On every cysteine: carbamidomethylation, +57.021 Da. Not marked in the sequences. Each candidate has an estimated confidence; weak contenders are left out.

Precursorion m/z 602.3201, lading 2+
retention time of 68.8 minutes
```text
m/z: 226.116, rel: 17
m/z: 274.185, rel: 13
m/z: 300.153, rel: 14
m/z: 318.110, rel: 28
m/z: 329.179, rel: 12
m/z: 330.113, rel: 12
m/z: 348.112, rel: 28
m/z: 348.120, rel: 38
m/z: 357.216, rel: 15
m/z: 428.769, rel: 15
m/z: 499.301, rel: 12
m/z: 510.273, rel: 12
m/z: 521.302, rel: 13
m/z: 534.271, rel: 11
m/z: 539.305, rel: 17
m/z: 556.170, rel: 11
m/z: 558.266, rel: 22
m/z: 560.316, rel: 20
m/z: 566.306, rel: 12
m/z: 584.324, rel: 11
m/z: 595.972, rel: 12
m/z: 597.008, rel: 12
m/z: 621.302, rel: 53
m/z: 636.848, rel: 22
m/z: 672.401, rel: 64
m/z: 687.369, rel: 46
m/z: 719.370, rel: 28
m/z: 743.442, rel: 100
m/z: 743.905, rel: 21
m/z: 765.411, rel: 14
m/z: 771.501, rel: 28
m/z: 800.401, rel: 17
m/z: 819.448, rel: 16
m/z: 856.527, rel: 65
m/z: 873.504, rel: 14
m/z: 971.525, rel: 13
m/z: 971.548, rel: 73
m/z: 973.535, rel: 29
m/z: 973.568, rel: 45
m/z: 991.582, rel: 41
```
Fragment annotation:
- y2, 274.185
- DLA internal, 300.153
- b3-18, 330.113
- b3, 348.120
- y8^2, 428.769
- y6, 672.401
- y7, 743.442
- y8, 856.527
- y9, 971.548
Top hit: TMDLALDAVVR
Assignment confidence: confident, 99%
Calculated mass: 1202.6329 Da
Precursor mass error: -6.0 ppm
Cleavages seen: 5 of 10
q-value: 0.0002
Residues the ladder does not order: T1-M2, L6-V9, V10-R11

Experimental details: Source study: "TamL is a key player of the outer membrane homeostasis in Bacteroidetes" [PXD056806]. Sampled organism(s): Flavobacterium johnsoniae. Recorded for this sample: medium: CYE medium. For digestion, trypsin was used. The mass spectrometer was timsTOF Pro.